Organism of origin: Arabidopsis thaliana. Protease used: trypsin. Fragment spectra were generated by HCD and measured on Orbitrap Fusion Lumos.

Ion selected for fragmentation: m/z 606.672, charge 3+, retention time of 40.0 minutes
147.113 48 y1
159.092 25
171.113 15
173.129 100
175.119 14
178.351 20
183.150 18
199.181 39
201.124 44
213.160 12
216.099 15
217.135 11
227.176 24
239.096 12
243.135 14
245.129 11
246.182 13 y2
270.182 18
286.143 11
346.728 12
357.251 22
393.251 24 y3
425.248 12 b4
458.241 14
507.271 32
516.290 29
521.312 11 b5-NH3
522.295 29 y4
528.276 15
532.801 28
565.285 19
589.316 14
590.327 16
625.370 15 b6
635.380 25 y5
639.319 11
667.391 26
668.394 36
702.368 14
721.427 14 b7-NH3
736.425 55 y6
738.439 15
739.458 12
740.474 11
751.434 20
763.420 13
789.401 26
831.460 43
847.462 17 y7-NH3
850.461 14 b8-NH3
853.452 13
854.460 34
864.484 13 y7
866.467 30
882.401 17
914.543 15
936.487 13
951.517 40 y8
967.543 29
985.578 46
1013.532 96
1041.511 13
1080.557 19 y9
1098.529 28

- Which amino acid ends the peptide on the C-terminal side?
  Lysine, i.e. K.

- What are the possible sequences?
  QAKPLSLESQTIEFVK
Estimated confidence: firm, 99%

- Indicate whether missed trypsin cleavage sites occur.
  The peptide contains none.